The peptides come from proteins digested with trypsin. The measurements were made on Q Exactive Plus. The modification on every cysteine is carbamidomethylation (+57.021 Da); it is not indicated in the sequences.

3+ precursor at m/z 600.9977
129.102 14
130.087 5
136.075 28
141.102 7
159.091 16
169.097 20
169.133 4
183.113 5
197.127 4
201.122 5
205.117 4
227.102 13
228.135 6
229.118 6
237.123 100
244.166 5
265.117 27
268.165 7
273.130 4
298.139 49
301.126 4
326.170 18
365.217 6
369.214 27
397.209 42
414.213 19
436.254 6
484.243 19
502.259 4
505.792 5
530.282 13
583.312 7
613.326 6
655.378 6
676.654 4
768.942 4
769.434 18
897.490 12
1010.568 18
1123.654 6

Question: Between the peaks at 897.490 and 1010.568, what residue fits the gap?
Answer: That is a gap of 113.078, so it matches leucine or isoleucine (L/I) (residue mass 113.084).

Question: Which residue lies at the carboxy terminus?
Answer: It is lysine (K).

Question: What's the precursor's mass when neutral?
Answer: In daltons, 1799.971, from (m/z − 1.00728) × 3.

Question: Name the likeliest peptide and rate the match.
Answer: TYLNWLLQRPGQSPK
Match probability: 99%

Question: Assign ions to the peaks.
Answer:
- y1-H2O, 129.102
- y1-NH3, 130.087
- imm Y, 136.075
- imm W, 159.091
- int(LN), 228.135
- a2, 237.123
- y2, 244.166
- b2, 265.117
- int(LNW), 414.213
- y9++, 505.792
- y6, 613.326
- y11++, 655.378
- y13++, 768.942
- y7, 769.434
- y8, 897.490
- y9, 1010.568
- y10, 1123.654

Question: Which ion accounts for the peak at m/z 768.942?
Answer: The ion at m/z 768.942 is y13++, corresponding to the last 13 residues (LNWLLQRPGQSPK), charge 2+.